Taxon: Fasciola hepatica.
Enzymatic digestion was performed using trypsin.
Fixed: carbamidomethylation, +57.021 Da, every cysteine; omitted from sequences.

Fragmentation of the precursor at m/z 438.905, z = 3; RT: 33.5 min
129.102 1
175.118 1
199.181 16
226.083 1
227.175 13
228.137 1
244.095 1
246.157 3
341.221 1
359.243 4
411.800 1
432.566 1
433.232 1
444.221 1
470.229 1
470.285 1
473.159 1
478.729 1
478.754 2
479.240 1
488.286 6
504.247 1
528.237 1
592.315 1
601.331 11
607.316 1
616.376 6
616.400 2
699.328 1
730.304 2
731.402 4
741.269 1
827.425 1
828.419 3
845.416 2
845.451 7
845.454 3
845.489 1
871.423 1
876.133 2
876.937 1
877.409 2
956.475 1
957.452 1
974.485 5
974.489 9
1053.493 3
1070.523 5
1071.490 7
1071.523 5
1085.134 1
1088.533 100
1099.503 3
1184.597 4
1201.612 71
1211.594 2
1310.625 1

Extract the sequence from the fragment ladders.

In neutral form, the 3+ precursor at m/z 438.905 has a mass of 1313.693 Da.

y-ion ladder, read starting at the C-terminus, from H2O plus a proton (19.018):
y1 175.118: +156.100 = R
y2 246.157: +71.039 = A
y3 359.243: +113.086 = L/I
y4 488.286: +129.043 = E
y5 616.376: +128.090 = K
y6 731.402: +115.026 = D
y7 845.451: +114.049 = N
y8 974.489: +129.038 = E
y9 1088.533: +114.044 = N
y10 1201.612: +113.079 = L/I
From the end of the y ladder to the whole peptide (MH+): 113.09 = L/I

b series, read from the N-terminus, beginning at a proton (1.007):
b2 227.175: +226.168 = possibly L/I + L/I
b3 341.221: +114.046 = N
b? 699.328: +358.107 = unidentified residues
b? 827.425: +128.097 = K
b? 956.475: +129.050 = E
Delta mass, final b ion to full peptide (MH+ minus water): 340.21 = unidentified residues

Calculated mass 1313.694 Da; matched peptide ILNENDKEIAR. Telling L from I takes more than these masses.

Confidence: near certain
Peaks accounted for: y1 175.118 | a2 199.181 | b2 227.175 | y2 246.157 | b3 341.221 | y3 359.243 | p-NH3^3 433.232 | b8-NH3^2 470.229 | internal NEND 473.159 | b8^2 478.729 | y8-NH3^2 479.240 | y4 488.286 | y10-H2O^2 592.315 | y5 616.376 | b6 699.328 | y6 731.402 | b7 827.425 | y7-NH3 828.419 | y7 845.451 | b8 956.475 | y8-NH3 957.452 | y8 974.489 | y9-H2O 1070.523 | y9-NH3 1071.490 | y9-H2O M+1 1071.523 | y9 1088.533 | y10-NH3 1184.597 | y10 1201.612